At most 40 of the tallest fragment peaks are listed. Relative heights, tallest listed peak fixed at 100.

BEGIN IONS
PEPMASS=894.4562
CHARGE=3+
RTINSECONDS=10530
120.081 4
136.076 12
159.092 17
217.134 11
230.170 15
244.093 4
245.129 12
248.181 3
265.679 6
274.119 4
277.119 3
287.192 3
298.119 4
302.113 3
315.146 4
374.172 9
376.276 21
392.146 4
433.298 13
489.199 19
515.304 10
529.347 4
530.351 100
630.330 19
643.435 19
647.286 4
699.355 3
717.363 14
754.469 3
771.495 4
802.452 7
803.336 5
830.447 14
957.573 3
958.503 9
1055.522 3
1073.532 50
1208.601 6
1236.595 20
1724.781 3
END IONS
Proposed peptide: [TMT6plex]-GLDDSLQDYPFEDWQLPGK[TMT6plex]
Confidence: very strong
Could also be: none close
Modified residues: a TMT 6/10/11-plex tag on the N-terminus and a TMT 6/10/11-plex tag on K19; Elemental formula: C117[13C]8H183N25[15N]2O38; Precursor error: +1.5 ppm; Cleavages seen: 14 of 18; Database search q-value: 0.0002; Protein's organism: Homo sapiens; Measured neutral mass: 2680.347 Da
Annotation:
ion	m/z
y(1)	376.28
y(2)	433.30
y(3)	530.35
y(3) 2+	265.68
y(4)	643.44
y(5)	771.50
y(6)	957.57
b(1)	287.19
b(3)	515.30
b(4)	630.33
b(5)	717.36
b(6)	830.45
b(7)	958.50
b(8)	1073.53
b(9)	1236.60
b(13)	1724.78
y(5)-NH3	754.47
b(5)-H2O	699.36
b(8)-H2O	1055.52
a(6)	802.45
a(9)	1208.60
int(PF-CO)	217.13
int(QD)	244.09
int(PF)	245.13
int(DW-CO)	274.12
int(FE)	277.12
int(DW)	302.11
int(WQ)	315.15
int(PFE)	374.17
int(FED)	392.15
int(PFED)	489.20
int(PFEDWQ)	803.34
imm F	120.08
imm Y	136.08
imm W	159.09
intact tag	230.17

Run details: Origin (species): Homo sapiens. Peptides were produced with trypsin as the protease. Setup: Q Exactive, HCD.